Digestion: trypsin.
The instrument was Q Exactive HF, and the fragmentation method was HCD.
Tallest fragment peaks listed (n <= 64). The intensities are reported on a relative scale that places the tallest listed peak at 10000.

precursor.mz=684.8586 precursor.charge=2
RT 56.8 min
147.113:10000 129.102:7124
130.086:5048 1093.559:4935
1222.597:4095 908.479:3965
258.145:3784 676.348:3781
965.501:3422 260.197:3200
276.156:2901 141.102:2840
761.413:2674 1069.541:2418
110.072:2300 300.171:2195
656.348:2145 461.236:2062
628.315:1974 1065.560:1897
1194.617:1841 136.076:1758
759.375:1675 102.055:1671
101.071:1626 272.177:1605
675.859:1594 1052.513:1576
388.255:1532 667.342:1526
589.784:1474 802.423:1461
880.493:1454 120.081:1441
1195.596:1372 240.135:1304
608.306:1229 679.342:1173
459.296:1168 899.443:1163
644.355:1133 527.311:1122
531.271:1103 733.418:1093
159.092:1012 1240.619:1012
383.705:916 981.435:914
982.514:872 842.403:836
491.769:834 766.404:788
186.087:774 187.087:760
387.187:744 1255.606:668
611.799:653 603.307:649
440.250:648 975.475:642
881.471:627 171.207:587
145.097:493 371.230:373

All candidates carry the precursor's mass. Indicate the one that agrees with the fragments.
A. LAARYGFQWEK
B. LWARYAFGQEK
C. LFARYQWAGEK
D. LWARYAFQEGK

Answer: B

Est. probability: 0.99
Fragment ions:
Imm-Q	101.071
Imm-E	102.055
Imm-F	120.081
y1-18	129.102
y1-17	130.086
Imm-Y	136.076
y1	147.113
Imm-W	159.092
int(GQ)	186.087
y2-18	258.145
a2	272.177
y2	276.156
b2	300.171
y3-17	387.187
y4	461.236
b4	527.311
y5	608.306
b10(2+)	611.799
y10(2+)	628.315
prec-18(2+)	675.859
prec-17(2+)	676.348
y6	679.342
a6	733.418
b6	761.413
y7	842.403
b7	908.479
b8	965.501
y9-17	1052.513
a9	1065.560
y9	1069.541
b9	1093.559
b10	1222.597